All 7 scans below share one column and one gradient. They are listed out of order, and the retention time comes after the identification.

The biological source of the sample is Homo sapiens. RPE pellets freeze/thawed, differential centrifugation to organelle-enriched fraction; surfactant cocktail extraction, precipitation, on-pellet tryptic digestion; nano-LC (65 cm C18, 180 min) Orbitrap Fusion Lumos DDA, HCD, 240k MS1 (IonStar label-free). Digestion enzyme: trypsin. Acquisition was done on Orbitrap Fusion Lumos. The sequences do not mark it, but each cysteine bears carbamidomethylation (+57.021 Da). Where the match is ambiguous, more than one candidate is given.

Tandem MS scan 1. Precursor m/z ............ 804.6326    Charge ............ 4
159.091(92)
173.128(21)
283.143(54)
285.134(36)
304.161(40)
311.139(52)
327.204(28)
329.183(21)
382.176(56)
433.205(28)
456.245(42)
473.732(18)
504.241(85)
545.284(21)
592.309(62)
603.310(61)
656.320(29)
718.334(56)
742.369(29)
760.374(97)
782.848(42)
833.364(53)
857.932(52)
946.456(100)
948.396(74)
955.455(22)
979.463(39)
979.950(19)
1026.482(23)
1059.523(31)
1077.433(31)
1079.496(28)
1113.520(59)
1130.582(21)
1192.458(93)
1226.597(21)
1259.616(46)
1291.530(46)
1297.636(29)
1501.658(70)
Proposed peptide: HFFLSQWIAEPTKEPIVDEDDDVAEER
Assignment confidence: 0.99
Fragment annotation: 159.091 imm. W, 285.134 b2, 304.161 y2, 327.204 PTK internal, 329.183 LSQ internal, 433.205 y3, 456.245 EPTK internal, 473.732 b7++, 504.241 y4, 545.284 b4, 603.310 y5, 718.334 y6, 742.369 b6-H2O, 760.374 b6, 833.364 y7, 857.932 b14++, 946.456 b7, 948.396 y8, 1077.433 y9, 1130.582 b9, 1192.458 y10, 1259.616 b10, 1291.530 y11, 1501.658 y13
RT: 114.7 min

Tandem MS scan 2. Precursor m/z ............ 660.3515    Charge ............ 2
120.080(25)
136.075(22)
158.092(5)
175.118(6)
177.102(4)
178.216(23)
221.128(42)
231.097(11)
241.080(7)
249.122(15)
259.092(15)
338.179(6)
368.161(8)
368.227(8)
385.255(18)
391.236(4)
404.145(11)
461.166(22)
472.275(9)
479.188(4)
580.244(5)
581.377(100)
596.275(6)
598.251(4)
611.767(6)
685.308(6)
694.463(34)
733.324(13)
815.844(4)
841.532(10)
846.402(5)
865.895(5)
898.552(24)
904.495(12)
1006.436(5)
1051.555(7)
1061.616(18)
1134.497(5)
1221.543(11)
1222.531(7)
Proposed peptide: EEYGFLPVPLR
Assignment confidence: 0.99
Fragment annotation: 120.080 imm. F, 136.075 imm. Y, 158.092 y1-NH3, 175.118 y1, 231.097 a2, 241.080 b2-H2O, 259.092 b2, 368.161 YGF internal, 368.227 y3-NH3, 385.255 y3, 404.145 b3-H2O, 461.166 b4-H2O, 581.377 y5, 694.463 y6, 841.532 y7, 898.552 y8, 1061.616 y9
RT: 118.8 min

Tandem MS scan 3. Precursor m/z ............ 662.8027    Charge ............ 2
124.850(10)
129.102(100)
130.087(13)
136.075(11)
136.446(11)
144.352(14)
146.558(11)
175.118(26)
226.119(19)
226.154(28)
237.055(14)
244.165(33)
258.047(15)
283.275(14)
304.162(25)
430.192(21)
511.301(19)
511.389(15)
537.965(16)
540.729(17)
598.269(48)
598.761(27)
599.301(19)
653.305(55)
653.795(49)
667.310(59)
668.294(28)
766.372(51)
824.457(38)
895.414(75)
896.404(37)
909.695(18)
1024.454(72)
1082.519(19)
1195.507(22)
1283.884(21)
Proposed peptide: GDKEEVAYEER
Assignment confidence: 0.99
Fragment annotation: 136.075 imm. Y, 175.118 y1, 304.162 y2, 430.192 b4, 653.795 precursor-H2O++, 667.310 y5, 766.372 y6, 895.414 y7, 1024.454 y8
RT: 23.3 min

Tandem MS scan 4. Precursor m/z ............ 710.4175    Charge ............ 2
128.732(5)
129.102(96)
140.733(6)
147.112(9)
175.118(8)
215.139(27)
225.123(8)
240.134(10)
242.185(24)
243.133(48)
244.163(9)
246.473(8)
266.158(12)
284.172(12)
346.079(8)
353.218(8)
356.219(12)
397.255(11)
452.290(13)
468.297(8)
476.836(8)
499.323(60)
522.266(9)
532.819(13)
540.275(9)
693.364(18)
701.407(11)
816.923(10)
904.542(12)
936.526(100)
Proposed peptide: ELLKPNASVALHK
Assignment confidence: 0.99
Fragment annotation: 129.102 y1-H2O, 147.112 y1, 215.139 a2, 225.123 b2-H2O, 242.185 LK internal, 243.133 b2, 284.172 y2, 356.219 b3, 397.255 y3, 468.297 y4, 532.819 y10++, 540.275 PNASVA internal, 701.407 precursor-H2O++, 936.526 y9
RT: 35.8 min

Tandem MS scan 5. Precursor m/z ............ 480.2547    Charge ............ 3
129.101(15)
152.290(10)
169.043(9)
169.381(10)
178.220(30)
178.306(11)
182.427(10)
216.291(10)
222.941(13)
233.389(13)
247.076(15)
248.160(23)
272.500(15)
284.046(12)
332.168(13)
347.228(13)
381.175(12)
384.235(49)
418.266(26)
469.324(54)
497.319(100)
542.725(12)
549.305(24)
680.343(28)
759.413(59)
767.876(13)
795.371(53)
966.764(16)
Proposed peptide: RLNIFDMMAVTK
Assignment confidence: 0.99
Fragment annotation: 129.101 y1-H2O, 247.076 DM internal, 248.160 y2, 347.228 y3, 384.235 b3, 418.266 y4, 469.324 a4, 497.319 b4, 549.305 y5, 680.343 y6, 759.413 b6, 795.371 y7
RT: 107.0 min

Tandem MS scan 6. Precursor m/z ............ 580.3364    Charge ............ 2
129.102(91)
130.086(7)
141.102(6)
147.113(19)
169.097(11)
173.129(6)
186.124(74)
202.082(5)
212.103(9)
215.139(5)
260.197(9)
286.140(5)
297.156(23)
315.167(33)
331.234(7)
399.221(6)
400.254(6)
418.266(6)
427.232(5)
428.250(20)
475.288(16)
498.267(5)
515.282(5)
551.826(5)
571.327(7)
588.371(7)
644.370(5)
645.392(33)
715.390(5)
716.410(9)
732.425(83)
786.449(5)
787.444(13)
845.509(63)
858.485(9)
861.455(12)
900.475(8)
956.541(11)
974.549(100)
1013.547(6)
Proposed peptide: GKELSGLGSALK
Assignment confidence: 0.99
Fragment annotation: 129.102 y1-H2O, 130.086 y1-NH3, 147.113 y1, 169.097 b2-NH3, 186.124 b2, 260.197 y2, 297.156 b3-H2O, 315.167 b3, 331.234 y3, 400.254 y4-H2O, 418.266 y4, 428.250 b4, 475.288 y5, 515.282 b5, 551.826 y11++, 571.327 precursor-H2O++, 588.371 y6, 645.392 y7, 732.425 y8, 845.509 y9, 900.475 b10, 956.541 y10-H2O, 974.549 y10
RT: 37.9 min

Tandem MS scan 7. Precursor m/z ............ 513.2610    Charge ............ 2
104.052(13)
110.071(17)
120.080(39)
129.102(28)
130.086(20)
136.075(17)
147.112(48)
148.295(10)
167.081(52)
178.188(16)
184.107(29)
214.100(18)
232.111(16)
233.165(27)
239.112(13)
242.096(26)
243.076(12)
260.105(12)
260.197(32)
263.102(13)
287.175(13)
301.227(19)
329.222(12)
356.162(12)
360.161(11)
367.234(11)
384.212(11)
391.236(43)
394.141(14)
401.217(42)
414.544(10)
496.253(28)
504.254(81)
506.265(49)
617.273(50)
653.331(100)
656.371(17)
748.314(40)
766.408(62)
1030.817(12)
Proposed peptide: QMIFDMLK
Assignment confidence: 0.99
Fragment annotation: 104.052 imm. M, 120.080 imm. F, 129.102 y1-H2O, 130.086 y1-NH3, 147.112 y1, 232.111 a2, 242.096 b2-H2O, 243.076 b2-NH3, 260.105 b2, 260.197 y2, 263.102 FD internal, 356.162 b3-NH3, 391.236 y3, 394.141 FDM internal, 504.254 precursor-H2O++, 506.265 y4, 617.273 b5-H2O, 653.331 y5, 748.314 b6-H2O, 766.408 y6
RT: 105.4 min